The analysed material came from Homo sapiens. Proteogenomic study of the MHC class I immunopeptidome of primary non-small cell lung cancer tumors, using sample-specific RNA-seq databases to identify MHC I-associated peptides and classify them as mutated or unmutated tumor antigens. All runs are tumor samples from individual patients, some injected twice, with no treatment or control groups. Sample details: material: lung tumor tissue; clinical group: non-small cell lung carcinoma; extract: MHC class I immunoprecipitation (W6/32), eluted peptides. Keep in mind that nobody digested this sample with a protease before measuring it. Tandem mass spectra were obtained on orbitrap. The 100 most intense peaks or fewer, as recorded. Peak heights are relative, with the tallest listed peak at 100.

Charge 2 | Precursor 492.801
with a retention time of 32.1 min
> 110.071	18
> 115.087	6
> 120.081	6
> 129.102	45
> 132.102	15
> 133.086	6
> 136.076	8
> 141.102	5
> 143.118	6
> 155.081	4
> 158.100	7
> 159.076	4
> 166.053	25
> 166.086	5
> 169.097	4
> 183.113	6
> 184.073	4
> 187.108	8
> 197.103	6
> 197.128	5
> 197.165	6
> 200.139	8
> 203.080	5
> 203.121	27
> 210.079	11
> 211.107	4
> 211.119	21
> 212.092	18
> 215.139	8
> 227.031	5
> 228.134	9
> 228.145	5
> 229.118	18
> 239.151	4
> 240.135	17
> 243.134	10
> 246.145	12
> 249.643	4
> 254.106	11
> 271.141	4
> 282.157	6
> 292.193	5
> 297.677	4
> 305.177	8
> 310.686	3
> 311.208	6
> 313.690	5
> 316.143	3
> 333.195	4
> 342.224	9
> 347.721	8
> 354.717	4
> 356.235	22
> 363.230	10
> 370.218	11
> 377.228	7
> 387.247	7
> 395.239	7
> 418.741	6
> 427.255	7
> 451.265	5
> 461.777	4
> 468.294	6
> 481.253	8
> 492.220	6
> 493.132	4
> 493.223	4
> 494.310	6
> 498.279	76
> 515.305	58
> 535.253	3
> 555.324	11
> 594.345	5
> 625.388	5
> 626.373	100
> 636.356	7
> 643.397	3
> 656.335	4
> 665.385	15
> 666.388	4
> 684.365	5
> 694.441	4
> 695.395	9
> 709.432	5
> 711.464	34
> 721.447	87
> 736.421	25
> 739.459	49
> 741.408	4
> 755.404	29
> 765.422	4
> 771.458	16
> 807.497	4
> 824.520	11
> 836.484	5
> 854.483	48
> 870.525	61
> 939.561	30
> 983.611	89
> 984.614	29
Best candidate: ARAAQKLNL
Confidence: 0.99
Also possible: nothing close
PTMs: none
Elemental formula: C42H77N15O12
Bonds covered: 6 of 8
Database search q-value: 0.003
From protein: Kinesin-like protein KIF26B (KIF26B, Q2KJY2)
Residues: 388-396
Organism: Homo sapiens
Precursor neutral mass: 983.587 Da
Matched peaks:
| m/z | ion |
|---|---|
| 626.373 | b6 |
| 721.447 | b7-H2O |
| 498.279 | b5 |
| 739.459 | b7 |
| 711.464 | a7 |
| 211.119 | b2-NH3 |
| 229.118 | y2-NH3 |
| 132.102 | y1 |
| 246.145 | y2 |
| 370.218 | b4 |
| 342.224 | a4 |
| 228.134 | y2-H2O |
| 305.177 | b6-NH3(2+) |
| 481.253 | b5-NH3 |
| 427.255 | b8(2+) |
| 282.157 | b3-NH3 |
| 418.741 | b8-NH3(2+) |
| 228.145 | b2 |
| 313.690 | b6(2+) |
| 271.141 | int. AAQ |
| 249.643 | b5(2+) |